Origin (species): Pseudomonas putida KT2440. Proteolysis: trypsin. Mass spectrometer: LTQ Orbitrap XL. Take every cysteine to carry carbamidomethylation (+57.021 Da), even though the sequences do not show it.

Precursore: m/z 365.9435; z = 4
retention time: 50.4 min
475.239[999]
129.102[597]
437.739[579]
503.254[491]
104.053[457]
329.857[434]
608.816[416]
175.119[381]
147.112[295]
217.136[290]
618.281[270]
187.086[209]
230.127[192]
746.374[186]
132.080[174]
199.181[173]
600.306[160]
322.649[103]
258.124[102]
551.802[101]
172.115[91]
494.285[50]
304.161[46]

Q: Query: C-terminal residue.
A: Arginine (R)

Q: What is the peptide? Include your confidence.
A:
  MINDIKKDAQER - firm, 99%

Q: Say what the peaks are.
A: 175.119 y1, 304.161 y2, 503.254 y4, 618.281 y5, 746.374 y6, 437.739 y7++, 494.285 y8++, 329.857 y8+++, 551.802 y9++, 608.816 y10++, 600.306 y10-NH3++, 217.136 a2, 104.053 immonium M

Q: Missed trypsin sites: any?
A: The enzyme failed to cut after K6 and K7, giving a count of 2.

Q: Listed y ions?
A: y1, y2, y4, y5, y6, y7, y8, y9 and y10.